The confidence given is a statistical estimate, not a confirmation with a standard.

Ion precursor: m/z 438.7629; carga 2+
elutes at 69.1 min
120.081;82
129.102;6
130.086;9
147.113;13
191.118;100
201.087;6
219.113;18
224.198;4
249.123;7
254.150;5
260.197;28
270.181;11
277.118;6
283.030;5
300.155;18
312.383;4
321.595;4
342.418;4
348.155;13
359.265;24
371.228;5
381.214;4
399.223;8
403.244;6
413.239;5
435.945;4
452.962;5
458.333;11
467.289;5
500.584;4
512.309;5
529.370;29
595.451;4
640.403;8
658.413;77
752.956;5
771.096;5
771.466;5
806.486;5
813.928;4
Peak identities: 120.081 [immonium F], 129.102 [y1-18], 130.086 [y1-17], 147.113 [y1], 191.118 [a2], 201.087 [internal EA], 219.113 [b2], 249.123 [internal FE-28], 260.197 [y2], 270.181 [internal AVV], 277.118 [internal FE], 300.155 [internal EAV], 348.155 [b3], 359.265 [y3], 399.223 [internal EAVV], 403.244 [y7^2+], 458.333 [y4], 529.370 [y5], 640.403 [y6-18], 658.413 [y6]
Interpretation: AFEAVVLK
How sure: 99%
Modifications: none
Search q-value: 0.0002
Species: Chlamydomonas reinhardtii
Observed mass: 875.511 Da
Order taken from the database: none

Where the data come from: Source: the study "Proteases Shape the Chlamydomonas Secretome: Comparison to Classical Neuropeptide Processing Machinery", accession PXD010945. The sample analysed here came from Chlamydomonas reinhardtii. Sample conditions: material: soluble secretome of mating gametes; extract: SDS-PAGE gel slice, tryptic digest. Protease for the digest: trypsin. Mass spectrometer: Orbitrap Fusion.